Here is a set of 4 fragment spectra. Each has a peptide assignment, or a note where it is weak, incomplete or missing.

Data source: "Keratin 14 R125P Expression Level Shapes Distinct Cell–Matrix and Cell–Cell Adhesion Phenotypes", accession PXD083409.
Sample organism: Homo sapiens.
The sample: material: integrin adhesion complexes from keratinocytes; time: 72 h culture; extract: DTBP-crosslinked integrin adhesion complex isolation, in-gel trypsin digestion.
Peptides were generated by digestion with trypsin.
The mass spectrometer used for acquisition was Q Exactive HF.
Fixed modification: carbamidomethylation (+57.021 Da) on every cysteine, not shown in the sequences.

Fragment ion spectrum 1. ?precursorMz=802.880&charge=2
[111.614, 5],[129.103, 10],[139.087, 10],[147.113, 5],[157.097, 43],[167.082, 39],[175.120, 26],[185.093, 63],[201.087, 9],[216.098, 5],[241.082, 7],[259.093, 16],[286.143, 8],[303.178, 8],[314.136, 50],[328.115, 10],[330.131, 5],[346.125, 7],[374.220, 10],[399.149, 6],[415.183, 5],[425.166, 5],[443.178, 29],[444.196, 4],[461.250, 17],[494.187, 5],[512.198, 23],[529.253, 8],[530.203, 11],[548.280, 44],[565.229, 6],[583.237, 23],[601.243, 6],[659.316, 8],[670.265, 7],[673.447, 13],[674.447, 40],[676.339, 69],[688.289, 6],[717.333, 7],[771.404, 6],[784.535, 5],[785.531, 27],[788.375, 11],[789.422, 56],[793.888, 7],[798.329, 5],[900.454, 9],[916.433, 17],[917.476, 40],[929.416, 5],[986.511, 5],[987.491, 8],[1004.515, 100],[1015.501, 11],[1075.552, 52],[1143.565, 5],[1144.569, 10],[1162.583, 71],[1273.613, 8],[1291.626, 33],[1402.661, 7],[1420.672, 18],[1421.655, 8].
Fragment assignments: 175.120 = y1 +R | 303.178 = y2 +Q | 374.220 = y3 +A | 461.250 = y4 +S | 548.280 = y5 +S | 676.339 = y6 +Q | 789.422 = y7 +I | 917.476 = y8 +Q | 1004.515 = y9 +S | 1075.552 = y10 +A | 1162.583 = y11 +S | 1291.626 = y12 +E | 1420.672 = y13 +E | 185.093 = b2 +[Acetyl]-AA | 314.136 = b3 +E | 443.178 = b4 +E | 601.243 = b6 +SA | 929.416 = b9 +SQI | 659.316 = y6-NH3 | 900.454 = y8-NH3 | 986.511 = y9-H2O | 987.491 = y9-NH3 | 1144.569 = y11-H2O | 1273.613 = y12-H2O | 1402.661 = y13-H2O | 167.082 = b2-H2O | 425.166 = b4-H2O | 512.198 = b5-H2O | 583.237 = b6-H2O | 670.265 = b7-H2O | 798.329 = b8-H2O | 157.097 = a2 | 286.143 = a3 | 415.183 = a4 | 201.087 = AE internal | 216.098 = SQ internal | 241.082 = EE-H2O internal | 259.093 = EE internal | 328.115 = EES-H2O internal | 330.131 = AEE internal | 346.125 = EES internal
Suggested sequence: [Acetyl]-AAEESASQIQSSAQR [0.85]; else other [0.15]
Calculated mass: 1603.7438 Da; Bonds covered: 13 of 14; Stretches of unproven order: A1-A2

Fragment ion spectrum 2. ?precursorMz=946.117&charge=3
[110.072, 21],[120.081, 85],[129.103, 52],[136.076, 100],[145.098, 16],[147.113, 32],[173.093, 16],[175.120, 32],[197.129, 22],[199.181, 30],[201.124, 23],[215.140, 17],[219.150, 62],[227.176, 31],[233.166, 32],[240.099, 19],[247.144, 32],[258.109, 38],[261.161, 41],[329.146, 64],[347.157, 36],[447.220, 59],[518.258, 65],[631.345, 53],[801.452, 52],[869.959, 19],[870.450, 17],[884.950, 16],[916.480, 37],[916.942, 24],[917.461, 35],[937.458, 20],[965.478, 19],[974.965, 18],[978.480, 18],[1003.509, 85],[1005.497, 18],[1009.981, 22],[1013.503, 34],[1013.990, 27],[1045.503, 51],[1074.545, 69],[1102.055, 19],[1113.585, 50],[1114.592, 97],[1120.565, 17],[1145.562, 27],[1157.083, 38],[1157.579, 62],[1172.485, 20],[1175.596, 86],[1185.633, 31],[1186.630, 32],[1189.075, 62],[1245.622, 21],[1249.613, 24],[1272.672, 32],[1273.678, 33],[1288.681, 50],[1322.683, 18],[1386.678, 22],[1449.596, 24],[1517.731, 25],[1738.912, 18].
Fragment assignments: 147.113 = y1 +K | 447.220 = y4 +GNE | 518.258 = y5 +A | 631.345 = y6 +L | 801.452 = y8 +GL | 916.480 = y9 +D | 1003.509 = y10 +S | 1074.545 = y11 +A | 1175.596 = y12 +T | 1288.681 = y13 +L | 247.144 = b2 +FV | 1172.485 = b13 | 1449.596 = b16 +YGG | 129.103 = y1-H2O | 1157.579 = y12-H2O | 219.150 = a2 | 145.098 = TA-CO internal | 173.093 = TA internal | 197.129 = LT-H2O internal | 199.181 = LL-CO internal | 215.140 = LT internal | 227.176 = LL internal | 120.081 = imm(F) | 136.076 = imm(Y)
Suggested sequence: FVSSSSS[Formyl]GAYGGGYGGVLTASDGLLAGNEK [0.05]; else FVSS[Formyl]SSSGAYGGGYGGVLTASDGLLAGNEK [0.05]; else FVS[Formyl]SSSSGAYGGGYGGVLTASDGLLAGNEK [0.05]; else FVSSS[Formyl]SSGAYGGGYGGVLTASDGLLAGNEK [0.05]; else other [0.80]
Localization is not certain.

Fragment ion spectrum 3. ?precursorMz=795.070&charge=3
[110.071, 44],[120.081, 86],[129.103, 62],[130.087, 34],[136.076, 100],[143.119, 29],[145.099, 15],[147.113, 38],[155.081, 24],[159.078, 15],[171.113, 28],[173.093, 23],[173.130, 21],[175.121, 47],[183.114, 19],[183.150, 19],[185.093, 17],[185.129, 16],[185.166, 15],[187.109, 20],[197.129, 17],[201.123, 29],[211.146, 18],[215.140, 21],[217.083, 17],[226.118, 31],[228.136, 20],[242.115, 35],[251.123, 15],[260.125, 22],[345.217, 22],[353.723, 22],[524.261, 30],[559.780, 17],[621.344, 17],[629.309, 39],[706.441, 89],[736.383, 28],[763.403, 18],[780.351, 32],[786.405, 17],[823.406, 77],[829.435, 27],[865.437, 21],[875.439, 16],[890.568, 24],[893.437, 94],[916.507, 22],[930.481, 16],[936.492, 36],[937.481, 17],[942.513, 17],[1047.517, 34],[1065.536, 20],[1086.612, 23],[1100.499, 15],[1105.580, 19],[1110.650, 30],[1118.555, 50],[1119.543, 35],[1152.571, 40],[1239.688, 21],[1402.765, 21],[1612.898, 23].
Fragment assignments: 147.113 = y1 +K | 621.344 = y5 | 736.383 = y6 +D | 823.406 = y7 +S | 936.492 = y8 +L | 1065.536 = y9 +E | 1152.571 = y10 +S | 171.113 = b2 +AV | 780.351 = b7 | 893.437 = b8 +L | 1047.517 = b10 +PG | 524.261 = b10^2 | 1118.555 = b11 +A | 559.780 = b11^2 | 129.103 = y1-H2O | 130.087 = y1-NH3 | 875.439 = b8-H2O | 143.119 = a2 | 226.118 = PGA internal | 110.071 = imm(H)
Suggested sequence: AVEHLDDLPGALSELSDLH[Oxidation]AHK [0.35]; else AVEHLDDLPGALSELSDLHAH[Oxidation]K [0.35]; else other [0.30]
Localization is not certain.

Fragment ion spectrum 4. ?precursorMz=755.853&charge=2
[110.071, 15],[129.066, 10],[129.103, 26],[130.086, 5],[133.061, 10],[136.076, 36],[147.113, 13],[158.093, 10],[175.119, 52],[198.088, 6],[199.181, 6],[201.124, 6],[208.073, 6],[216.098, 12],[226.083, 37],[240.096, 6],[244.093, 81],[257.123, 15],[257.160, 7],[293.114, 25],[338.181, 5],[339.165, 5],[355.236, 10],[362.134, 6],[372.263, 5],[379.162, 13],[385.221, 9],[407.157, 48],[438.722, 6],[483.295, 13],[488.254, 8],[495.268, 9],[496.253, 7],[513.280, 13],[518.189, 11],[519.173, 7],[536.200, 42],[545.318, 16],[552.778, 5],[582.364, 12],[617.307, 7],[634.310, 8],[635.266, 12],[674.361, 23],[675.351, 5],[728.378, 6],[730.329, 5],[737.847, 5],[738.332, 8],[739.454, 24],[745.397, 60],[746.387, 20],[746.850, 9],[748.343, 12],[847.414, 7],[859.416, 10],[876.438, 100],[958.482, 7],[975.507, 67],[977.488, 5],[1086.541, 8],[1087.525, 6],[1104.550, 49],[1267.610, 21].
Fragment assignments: 147.113 = y1 +K | 545.318 = y4 +QNR | 674.361 = y5 +E | 745.397 = y6 +A | 876.438 = y7 +M | 438.722 = y7^2 | 975.507 = y8 +V | 488.254 = y8^2 | 1104.550 = y9 +E | 552.778 = y9^2 | 1267.610 = y10 +Y | 634.310 = y10^2 | 244.093 = b2 +[Formyl]-SQ | 407.157 = b3 +Y | 536.200 = b4 +E | 635.266 = b5 +V | 129.103 = y1-H2O | 130.086 = y1-NH3 | 859.416 = y7-NH3 | 958.482 = y8-NH3 | 1086.541 = y9-H2O | 1087.525 = y9-NH3 | 226.083 = b2-H2O | 518.189 = b4-H2O | 519.173 = b4-NH3 | 216.098 = a2 | 379.162 = a3 | 746.850 = precursor-H2O^2 | 293.114 = YE internal | 136.076 = imm(Y)
Suggested sequence: [Formyl]-SQYEVMAEQNRK [0.85]; else S[Formyl]QYEVMAEQNRK [0.05]
Localization is not certain.
Calculated mass: 1509.6882 Da; Bonds covered: 8 of 11; Stretches of unproven order: S1-Q2, Q9-R11